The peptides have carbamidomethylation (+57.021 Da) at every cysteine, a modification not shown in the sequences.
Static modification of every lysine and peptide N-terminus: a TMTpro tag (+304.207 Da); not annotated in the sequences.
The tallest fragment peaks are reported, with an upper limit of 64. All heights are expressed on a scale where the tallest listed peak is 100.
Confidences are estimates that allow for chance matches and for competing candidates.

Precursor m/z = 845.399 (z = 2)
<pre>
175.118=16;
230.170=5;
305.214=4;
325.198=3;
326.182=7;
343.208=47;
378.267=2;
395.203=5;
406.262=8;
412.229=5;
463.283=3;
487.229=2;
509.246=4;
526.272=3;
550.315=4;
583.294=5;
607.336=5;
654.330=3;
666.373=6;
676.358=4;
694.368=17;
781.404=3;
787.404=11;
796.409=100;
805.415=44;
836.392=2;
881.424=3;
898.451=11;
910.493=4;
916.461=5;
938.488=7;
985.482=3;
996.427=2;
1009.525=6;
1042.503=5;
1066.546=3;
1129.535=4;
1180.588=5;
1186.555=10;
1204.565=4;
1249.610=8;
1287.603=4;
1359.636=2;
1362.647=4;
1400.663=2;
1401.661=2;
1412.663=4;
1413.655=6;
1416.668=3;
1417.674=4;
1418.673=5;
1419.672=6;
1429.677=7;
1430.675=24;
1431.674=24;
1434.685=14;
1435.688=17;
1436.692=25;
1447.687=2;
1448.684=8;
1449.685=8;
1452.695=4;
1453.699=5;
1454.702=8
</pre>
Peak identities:
175.118: y(1)
305.214: tag ion
325.198: y(3)-18
326.182: y(3)-17
343.208: y(3)
378.267: a(1)
406.262: b(1)
412.229: y(4)-98
463.283: b(2)
487.229: internal-PFAGN
526.272: y(5)-98
550.315: b(3)
583.294: y(6)-98
607.336: b(4)
654.330: y(7)-98
666.373: a(5)
676.358: b(5)-18
694.368: b(5)
796.409: precursor-98^2+
836.392: precursor-18^2+
898.451: y(9)-98
910.493: a(7)
938.488: b(7)
985.482: y(10)-98
996.427: y(9)
1009.525: b(8)
1042.503: y(11)-98
1066.546: b(9)
1129.535: y(12)-98
1180.588: b(10)
1186.555: y(13)-98
1249.610: b(11)-98
Plausible peptides:
#1 TGSGSPFAGNS(ph)PAR: very high, 99%
Theoretical neutral mass: 1688.7844 Da
Intensity explained: 54%
Bond coverage: 11 of 13
Protein: Zinc finger CCCH domain-containing protein 4 (ZC3H4, Q9UPT8)
Position in protein: 1265-1278
Measured neutral mass: 1688.783 Da

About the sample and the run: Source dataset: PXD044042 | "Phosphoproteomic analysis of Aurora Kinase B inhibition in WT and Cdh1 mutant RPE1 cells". The analysed material came from Homo sapiens. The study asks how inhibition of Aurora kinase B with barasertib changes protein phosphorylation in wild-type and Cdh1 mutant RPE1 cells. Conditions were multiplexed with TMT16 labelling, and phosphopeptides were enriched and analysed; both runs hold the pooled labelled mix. The sample: strain: RPE1; material: cells; tmt mix: wild type and Cdh1 mutant, barasertib and untreated. Protein digestion was performed with trypsin. Which instrument and fragmentation? Orbitrap Eclipse and HCD.